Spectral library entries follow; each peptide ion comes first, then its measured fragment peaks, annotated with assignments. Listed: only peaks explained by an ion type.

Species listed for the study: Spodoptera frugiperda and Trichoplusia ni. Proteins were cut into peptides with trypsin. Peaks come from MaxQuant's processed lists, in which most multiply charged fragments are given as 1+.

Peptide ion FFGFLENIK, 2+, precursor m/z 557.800
• 120.0811 | 100 immonium F
• 129.1025 | 4 y1-H2O
• 130.0865 | 3 y1-NH3
• 147.1129 | 6 y1
• 177.1025 | 3 internal FG-CO
• 200.1395 | 2 internal NI-CO
• 205.0974 | 4 internal FG
• 228.1351 | 1 internal NI
• 233.1650 | 1 internal FL-CO
• 243.1338 | 3 internal LE
• 244.0930 | 2 internal EN
• 260.1968 | 2 y2
• 261.1602 | 2 internal FL
• 267.1495 | 29 a2
• 295.1448 | 4 b2
• 318.1816 | 4 internal GFL
• 352.1658 | 4 b3
• 357.1762 | 5 internal LEN
• 357.2145 | 2 y3-NH3
• 374.2400 | 6 y3
• 447.2250 | 1 internal GFLE
• 485.2685 | 2 y4-H2O
• 503.2838 | 4 y4
• 616.3675 | 5 y5
• 763.4337 | 2 y6
• 820.4564 | 14 y7
• 967.5223 | 2 y8
Chance of being right: 99%